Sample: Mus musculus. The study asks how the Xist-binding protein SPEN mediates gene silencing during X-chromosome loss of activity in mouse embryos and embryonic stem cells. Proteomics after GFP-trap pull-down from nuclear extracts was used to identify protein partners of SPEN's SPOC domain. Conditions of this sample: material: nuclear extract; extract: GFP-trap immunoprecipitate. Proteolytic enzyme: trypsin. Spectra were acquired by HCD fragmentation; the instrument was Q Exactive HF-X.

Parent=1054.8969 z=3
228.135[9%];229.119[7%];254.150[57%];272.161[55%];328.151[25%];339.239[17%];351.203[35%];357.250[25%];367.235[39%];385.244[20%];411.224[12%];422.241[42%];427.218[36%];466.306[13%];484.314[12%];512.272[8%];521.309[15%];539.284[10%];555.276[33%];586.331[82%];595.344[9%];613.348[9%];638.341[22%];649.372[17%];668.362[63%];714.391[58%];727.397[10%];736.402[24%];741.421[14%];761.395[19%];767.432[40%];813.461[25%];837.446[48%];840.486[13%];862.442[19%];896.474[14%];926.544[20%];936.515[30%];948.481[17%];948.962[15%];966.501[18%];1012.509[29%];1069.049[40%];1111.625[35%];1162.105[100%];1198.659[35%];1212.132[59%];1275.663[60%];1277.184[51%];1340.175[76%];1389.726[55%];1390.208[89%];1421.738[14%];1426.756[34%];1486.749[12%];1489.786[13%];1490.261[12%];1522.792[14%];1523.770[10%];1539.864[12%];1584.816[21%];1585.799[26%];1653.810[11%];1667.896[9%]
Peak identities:
228.135  QV internal
229.119  VE internal
254.150  b3-H2O
272.161  b3
351.203  y3
357.250  a4
367.235  b4-H2O
385.244  b4
422.241  y4
466.306  b5-H2O
484.314  b5
521.309  y5
595.344  b6-H2O
613.348  b6
649.372  y7
736.402  y8
741.421  b7
837.446  y9
840.486  b8
936.515  y10
948.481  y18++
1012.509  y19++
1069.049  y20++
1162.105  y22++
1275.663  y24++
1277.184  b24-H2O++
1340.175  y25++
1389.726  y26++
1489.786  y28++
Peptide: LASIVEQVSVLQNQGREMMLVTSGAVAFGK
Match confidence: confident, 99%
Monoisotopic mass: 3161.6577 Da
Mass error: +3.5 ppm
Intensity explained: 50%
Bonds covered: 17 of 29
Protein: Delta-1-pyrroline-5-carboxylate synthase (Aldh18a1, Q9Z110)
Protein positions: 95-124